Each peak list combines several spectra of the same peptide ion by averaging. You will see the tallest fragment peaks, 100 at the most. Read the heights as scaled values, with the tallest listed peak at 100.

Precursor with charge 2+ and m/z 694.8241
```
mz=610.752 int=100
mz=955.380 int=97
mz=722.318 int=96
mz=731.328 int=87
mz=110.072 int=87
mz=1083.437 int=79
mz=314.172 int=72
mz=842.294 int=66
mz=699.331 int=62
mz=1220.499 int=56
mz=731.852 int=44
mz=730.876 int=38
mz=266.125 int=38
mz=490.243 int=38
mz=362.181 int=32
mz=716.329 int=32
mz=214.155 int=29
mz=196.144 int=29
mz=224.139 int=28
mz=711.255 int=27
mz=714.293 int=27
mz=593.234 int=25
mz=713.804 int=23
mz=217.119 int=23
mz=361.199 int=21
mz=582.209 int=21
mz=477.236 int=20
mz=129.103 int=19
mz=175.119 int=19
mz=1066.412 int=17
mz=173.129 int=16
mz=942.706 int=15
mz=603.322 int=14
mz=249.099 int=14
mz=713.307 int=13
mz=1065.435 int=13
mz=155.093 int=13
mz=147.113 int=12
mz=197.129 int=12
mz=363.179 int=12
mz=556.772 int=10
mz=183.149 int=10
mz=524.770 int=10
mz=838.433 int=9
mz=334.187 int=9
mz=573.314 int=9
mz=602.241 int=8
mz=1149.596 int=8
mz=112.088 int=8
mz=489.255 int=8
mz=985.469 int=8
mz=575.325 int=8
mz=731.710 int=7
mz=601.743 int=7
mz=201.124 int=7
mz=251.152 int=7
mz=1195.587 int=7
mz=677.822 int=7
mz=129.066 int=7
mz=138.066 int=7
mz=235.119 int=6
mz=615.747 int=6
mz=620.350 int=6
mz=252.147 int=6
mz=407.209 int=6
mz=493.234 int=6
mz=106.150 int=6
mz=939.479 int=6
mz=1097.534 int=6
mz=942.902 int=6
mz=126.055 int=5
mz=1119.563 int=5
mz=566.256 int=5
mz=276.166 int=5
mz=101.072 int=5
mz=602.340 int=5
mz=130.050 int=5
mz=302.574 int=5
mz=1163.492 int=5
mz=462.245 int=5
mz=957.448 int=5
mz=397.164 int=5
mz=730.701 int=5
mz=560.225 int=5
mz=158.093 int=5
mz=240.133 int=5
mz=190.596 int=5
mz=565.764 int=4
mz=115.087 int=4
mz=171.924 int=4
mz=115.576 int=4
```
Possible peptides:
- QIHQLM(ox)ENCTR, probability 0.90
PTMs: oxidation on M6
Cleavages seen: 4 of 10
Residues whose order the peaks leave open: Q1-L5, M6-E7, N8-C9
Assignments: a1 at 101.07, immonium H at 110.07, immonium R-NH3 at 112.09, y1-NH3 at 158.09, y1 at 175.12, a2 at 214.16, b2-H2O at 224.14, y2 at 276.17, b3-H2O at 361.20, b3-NH3 at 362.18, b3-NH3 13C at 363.18, b4-H2O at 489.26, b4-NH3 at 490.24, y4 at 493.23, b5-H2O at 602.34, b5-NH3 at 603.32, b5 at 620.35

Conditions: The biological material was derived from Escherichia coli. The peptide ions were fragmented by HCD.